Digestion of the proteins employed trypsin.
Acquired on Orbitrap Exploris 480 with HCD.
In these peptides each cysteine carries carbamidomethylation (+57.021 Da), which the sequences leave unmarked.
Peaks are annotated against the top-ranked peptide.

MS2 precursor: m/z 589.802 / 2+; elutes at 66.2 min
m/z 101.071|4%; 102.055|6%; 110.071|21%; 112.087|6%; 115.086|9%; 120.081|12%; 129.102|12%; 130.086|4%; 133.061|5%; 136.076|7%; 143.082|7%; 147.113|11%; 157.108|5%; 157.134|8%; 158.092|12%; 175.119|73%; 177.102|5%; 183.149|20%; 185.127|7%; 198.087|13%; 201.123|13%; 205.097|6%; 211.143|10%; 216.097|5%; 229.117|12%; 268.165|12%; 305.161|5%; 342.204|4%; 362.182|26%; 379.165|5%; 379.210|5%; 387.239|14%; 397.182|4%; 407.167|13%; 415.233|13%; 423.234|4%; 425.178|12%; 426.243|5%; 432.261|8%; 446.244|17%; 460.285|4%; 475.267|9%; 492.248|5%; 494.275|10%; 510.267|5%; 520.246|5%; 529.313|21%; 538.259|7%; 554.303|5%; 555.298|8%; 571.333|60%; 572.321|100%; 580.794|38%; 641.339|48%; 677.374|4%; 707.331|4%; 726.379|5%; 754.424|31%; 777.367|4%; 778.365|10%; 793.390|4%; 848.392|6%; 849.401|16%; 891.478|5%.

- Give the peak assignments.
  a1+ 102.055
imm(H) 110.071
imm(R-NH3) 112.087
imm(F) 120.081
y1-H2O+ 157.108
y1-NH3+ 158.092
y1+ 175.119
a4+ 397.182
b4-H2O+ 407.167
y3+ 423.234
b4+ 425.178
y7++ 446.244
y4+ 494.275
a5+ 510.267
b5-H2O+ 520.246
b5+ 538.259
p-H2O++ 580.794
y5+ 641.339
y6+ 754.424
y7+ 891.478

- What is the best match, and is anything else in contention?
  1. EGTHIFAFTR | very high, 99%

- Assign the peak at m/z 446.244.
  m/z 446.244 is identified as y7++, representing the last 7 residues (HIFAFTR), charge 2+.

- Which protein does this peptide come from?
  NAD(+) diphosphatase (RL0136, Q1MN27, Rhizobium johnstonii), residues 45 to 54; number of other genes with the same peptide: 3.

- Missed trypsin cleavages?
  No, none.